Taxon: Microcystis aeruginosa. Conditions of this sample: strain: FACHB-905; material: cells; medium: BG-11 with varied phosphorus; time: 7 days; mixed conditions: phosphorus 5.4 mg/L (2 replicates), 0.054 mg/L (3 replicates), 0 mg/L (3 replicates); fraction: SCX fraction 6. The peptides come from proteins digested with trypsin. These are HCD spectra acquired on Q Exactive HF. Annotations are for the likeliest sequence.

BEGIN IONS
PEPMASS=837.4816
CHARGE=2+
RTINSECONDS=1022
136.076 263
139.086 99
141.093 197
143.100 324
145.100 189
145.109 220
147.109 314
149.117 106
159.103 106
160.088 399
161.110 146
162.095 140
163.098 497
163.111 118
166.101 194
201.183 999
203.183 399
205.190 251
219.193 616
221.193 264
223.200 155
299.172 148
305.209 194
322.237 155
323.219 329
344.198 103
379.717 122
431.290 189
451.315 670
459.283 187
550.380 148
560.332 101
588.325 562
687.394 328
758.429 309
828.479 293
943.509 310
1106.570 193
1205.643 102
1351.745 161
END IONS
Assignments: {"451.315": "y1 +K[iTRAQ8plex]", "550.380": "y2 +V", "459.283": "b2-H2O", "588.325": "b3-H2O", "687.394": "b4-H2O", "758.429": "b5-H2O", "943.509": "b7-H2O", "1106.570": "b8-H2O", "1205.643": "b9-H2O", "828.479": "p-H2O^2", "136.076": "imm(Y)"}
Assignment: [iTRAQ8plex]-TAEVAANYVK[iTRAQ8plex] (60%)
Measured neutral mass: 1672.949 Da